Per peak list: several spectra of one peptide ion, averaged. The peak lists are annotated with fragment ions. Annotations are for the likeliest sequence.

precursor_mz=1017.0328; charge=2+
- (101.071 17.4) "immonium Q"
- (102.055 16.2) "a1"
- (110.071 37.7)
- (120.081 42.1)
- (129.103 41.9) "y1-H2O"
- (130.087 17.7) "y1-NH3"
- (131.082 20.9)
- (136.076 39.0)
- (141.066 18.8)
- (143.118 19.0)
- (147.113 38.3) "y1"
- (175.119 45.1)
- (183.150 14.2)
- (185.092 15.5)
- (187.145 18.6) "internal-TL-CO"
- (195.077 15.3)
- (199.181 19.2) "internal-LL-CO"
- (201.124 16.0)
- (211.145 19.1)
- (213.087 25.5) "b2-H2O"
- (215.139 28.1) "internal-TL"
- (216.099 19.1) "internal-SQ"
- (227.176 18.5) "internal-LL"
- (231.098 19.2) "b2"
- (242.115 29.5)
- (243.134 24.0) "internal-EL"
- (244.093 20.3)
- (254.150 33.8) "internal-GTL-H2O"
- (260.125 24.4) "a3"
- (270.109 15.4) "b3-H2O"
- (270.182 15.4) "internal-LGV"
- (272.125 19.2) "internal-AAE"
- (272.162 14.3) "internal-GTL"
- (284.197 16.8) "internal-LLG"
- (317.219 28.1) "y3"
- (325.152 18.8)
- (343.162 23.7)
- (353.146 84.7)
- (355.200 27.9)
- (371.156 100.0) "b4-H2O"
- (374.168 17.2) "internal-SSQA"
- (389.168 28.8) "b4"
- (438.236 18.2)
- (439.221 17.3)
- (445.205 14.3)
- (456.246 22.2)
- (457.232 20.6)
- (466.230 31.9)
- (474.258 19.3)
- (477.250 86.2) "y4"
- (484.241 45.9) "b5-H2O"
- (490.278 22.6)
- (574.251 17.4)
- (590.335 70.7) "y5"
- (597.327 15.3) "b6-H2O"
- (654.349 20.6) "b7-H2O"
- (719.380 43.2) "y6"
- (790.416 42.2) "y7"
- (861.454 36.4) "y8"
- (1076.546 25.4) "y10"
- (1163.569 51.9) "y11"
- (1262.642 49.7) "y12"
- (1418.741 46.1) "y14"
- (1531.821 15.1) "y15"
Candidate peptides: {"ETGTLLGVVSSQAAELC[+57.0215]GLK": "99%"}
PTMs: carbamidomethylation on C17
Theoretical neutral mass: 2032.0511 Da
Backbone bonds with an ion: 14 of 19
Protein match: Autoinducer-2 kinase (lsrK, P77432)
Location: 223-242
Residues whose order the peaks leave open: E1-T2, G3-T4, G7-V8, S11-Q12, G18-L19

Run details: The sample material stems from Escherichia coli. Dissociation method: HCD.